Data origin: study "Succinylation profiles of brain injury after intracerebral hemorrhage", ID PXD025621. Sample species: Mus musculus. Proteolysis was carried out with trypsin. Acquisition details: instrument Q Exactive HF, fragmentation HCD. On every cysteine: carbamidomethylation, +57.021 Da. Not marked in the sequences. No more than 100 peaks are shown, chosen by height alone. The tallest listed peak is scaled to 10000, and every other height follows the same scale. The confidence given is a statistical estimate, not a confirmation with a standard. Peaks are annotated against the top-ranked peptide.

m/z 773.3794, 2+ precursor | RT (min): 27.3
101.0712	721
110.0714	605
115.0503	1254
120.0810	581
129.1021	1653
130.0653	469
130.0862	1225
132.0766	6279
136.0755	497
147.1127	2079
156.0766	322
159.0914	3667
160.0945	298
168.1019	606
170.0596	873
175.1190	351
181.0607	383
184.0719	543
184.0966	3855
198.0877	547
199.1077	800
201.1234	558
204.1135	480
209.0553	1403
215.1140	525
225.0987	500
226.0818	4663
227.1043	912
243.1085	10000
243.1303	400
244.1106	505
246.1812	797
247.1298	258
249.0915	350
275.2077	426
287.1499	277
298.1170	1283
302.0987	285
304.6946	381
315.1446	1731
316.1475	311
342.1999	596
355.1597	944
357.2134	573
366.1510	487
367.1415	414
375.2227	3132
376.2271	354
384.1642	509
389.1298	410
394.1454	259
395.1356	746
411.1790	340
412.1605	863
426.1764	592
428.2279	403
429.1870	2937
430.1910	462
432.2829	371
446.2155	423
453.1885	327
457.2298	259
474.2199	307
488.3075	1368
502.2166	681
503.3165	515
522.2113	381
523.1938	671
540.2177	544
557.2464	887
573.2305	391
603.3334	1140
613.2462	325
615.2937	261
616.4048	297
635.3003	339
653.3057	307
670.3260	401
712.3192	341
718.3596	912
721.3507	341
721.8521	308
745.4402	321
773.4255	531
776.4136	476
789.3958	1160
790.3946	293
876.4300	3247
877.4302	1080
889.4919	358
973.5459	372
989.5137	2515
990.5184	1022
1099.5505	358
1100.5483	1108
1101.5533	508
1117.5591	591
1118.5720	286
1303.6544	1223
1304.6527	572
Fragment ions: y1 +K = 147.1127, y2 +K[+100.0160] = 375.2227, y3 +L = 488.3075, y4 +D = 603.3334, y5 +D = 718.3596, y6 +A = 789.3958, y7 +S = 876.4300, y8 +L = 989.5137, y10 +WQ = 1303.6544, b2 +NQ = 243.1085, b3 +W = 429.1870, b4 +Q = 557.2464, b5 +L = 670.3260, y1-H2O = 129.1021, y1-NH3 = 130.0862, y2-H2O = 357.2134, y9-NH3 = 1100.5483, b2-H2O = 225.0987, b2-NH3 = 226.0818, b3-H2O = 411.1790, b3-NH3 = 412.1605, b4-NH3 = 540.2177, b5-NH3 = 653.3057, a2 = 215.1140, LS internal = 201.1234, QW-CO internal = 287.1499, ADD internal = 302.0987, QW internal = 315.1446, LK[+100.0160] internal = 342.1999, SADD internal = 389.1298, WQL internal = 428.2279, DLK[+100.0160] internal = 457.2298, Imm-Q = 101.0712, Imm-W = 159.0914, Imm-W 13C = 160.0945, b2 13C = 244.1106, QW internal 13C = 316.1475, y2 13C = 376.2271, b3 13C = 430.1910, y6 13C = 790.3946, y7 13C = 877.4302, y8 13C = 990.5184, y9-NH3 13C = 1101.5533, y10 13C = 1304.6527
Peptide: NQWQLSADDLK[+100.0160]K 99%
Chemical formula: C67H104N18O24
Calculated mass: 1544.7471 Da
Precursor mass error: -1.8 ppm
Explained intensity: 60%
Bonds covered: 10 of 11
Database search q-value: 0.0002
Species: Mus musculus
Precursor neutral mass: 1544.744 Da
Stretches of unproven order: N1-Q2